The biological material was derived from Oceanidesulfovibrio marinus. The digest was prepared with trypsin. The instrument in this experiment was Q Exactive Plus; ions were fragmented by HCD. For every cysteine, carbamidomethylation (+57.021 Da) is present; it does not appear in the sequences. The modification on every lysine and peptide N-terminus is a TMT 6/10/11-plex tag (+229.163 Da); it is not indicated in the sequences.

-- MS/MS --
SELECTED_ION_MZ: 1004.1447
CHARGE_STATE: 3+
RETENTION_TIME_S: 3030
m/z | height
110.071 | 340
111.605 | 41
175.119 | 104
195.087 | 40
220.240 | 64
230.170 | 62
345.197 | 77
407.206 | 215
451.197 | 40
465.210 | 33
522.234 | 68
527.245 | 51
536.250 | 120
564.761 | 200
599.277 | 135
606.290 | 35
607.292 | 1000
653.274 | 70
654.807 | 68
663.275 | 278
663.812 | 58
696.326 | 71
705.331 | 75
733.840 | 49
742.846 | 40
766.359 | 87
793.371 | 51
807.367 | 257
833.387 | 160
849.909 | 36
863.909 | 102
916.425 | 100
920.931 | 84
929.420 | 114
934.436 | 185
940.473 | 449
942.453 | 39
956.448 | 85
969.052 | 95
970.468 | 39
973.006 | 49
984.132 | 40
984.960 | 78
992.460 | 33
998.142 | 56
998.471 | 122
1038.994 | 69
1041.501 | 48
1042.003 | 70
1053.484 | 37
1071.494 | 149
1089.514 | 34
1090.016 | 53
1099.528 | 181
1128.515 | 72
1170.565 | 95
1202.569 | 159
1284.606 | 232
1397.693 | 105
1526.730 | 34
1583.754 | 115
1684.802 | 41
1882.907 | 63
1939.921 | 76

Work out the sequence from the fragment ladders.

The uncharged mass of the precursor at m/z 1004.1447 (3+) is 3009.412 Da.

y ladder, starting at 19.018 for water plus a proton, read from the C-terminus:
y1 175.119: +156.101 = R
y3 407.206: +232.087 = a gap that could be M + T
y4 522.234: +115.028 = D
y5 653.274: +131.040 = M
y6 766.359: +113.085 = L/I
y7 929.420: +163.061 = Y
y9 1099.528: +170.108 = a gap that could be A + V, or G + L/I
y10 1170.565: +71.037 = A
y11 1284.606: +114.041 = N
y12 1397.693: +113.087 = L/I
y13 1526.730: +129.037 = E
y14 1583.754: +57.024 = G
y15 1684.802: +101.048 = T
y17 1882.907: +198.105 = a gap that could be P + T
y18 1939.921: +57.014 = G
End of the y ladder to MH+: 1070.50 = a gap (residues unknown)

Reading the b ions from the N-terminus, with a proton (1.007) as the start:
b1 345.197: +344.190 = D with the terminal +229.16
b3 607.292: +262.095 = a gap that could be D + F, or M + M
b5 833.387: +226.095 = a gap that could be E + P
b6 934.436: +101.049 = T
b7 1071.494: +137.058 = H
b8 1128.515: +57.021 = G

These steps get as far as D(262.095 Da)(226.095 Da)THG(198.105 Da)TGELNA(170.108 Da)YLMD(232.087 Da)R, leaving the gaps open. Any L could be I.

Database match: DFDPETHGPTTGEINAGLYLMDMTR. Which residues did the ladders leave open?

- FD: calculated 262.095, observed 262.095
- PE: calculated 226.095, observed 226.095
- PT: calculated 198.100, observed 198.105
- GL: calculated 170.106, observed 170.108
- MT: calculated 232.088, observed 232.087
The peptide's calculated mass is 3009.405 Da.

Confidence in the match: almost certain, 99%
Explained peaks: 110.071 [imm H] | 175.119 [y(1)] | 195.087 [HG internal] | 230.170 [tag ion] | 345.197 [b(1)] | 407.206 [y(3)] | 465.210 [y(7)^2] | 522.234 [y(4)] | 527.245 [b(7)-H2O^2] | 536.250 [b(7)^2] | 564.761 [b(8)^2] | 607.292 [b(3)] | 653.274 [y(5)] | 654.807 [b(10)-H2O^2] | 663.812 [b(10)^2] | 705.331 [b(11)-H2O^2] | 733.840 [b(12)-H2O^2] | 742.846 [b(12)^2] | 766.359 [y(6)] | 807.367 [b(13)^2] | 833.387 [b(5)] | 863.909 [b(14)^2] | 916.425 [b(6)-H2O] | 920.931 [b(15)^2] | 929.420 [y(7)] | 934.436 [b(6)] | 956.448 [b(16)^2] | 970.468 [y(18)^2] | 984.960 [b(17)^2] | 998.142 [prec-H2O^3] | 998.471 [prec-NH3^3] | 1038.994 [y(19)^2] | 1041.501 [b(18)^2] | 1042.003 [b(18)^2 iso1] | 1053.484 [b(7)-H2O] | 1071.494 [b(7)] | 1089.514 [y(20)^2] | 1090.016 [y(20)^2 iso1] | 1099.528 [y(9)] | 1128.515 [b(8)] | 1170.565 [y(10)] | 1202.569 [y(22)^2] | 1284.606 [y(11)] | 1397.693 [y(12)] | 1526.730 [y(13)] | 1583.754 [y(14)] | 1684.802 [y(15)] | 1882.907 [y(17)] | 1939.921 [y(18)]